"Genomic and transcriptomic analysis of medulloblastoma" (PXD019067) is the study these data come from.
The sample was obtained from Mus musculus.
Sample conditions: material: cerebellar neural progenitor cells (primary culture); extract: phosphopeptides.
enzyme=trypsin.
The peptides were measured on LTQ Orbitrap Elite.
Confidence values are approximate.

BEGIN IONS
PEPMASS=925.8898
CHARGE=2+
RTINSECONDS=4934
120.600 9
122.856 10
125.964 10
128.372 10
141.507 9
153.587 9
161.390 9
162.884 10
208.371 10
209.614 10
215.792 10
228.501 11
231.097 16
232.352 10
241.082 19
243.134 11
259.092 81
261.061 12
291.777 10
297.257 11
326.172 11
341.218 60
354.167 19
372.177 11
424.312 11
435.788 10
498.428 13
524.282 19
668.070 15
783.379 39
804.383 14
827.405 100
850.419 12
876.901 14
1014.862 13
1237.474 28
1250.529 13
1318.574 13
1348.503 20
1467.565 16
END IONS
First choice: EELLENEDEQNS[Phospho]PPK (confidence 90%)
PTMs: phosphorylation on S12; Theoretical neutral mass: 1849.7619 Da; Bonds covered: 4 of 14; Observed mass: 1849.765 Da
Matched peaks: 341.218 y3, 1237.474 y10, 259.092 b2, 372.177 b3, 524.282 y5-H3PO4, 1348.503 y11-H2O, 241.082 b2-H2O, 354.167 b3-H2O, 231.097 a2, 876.901 p-H3PO4++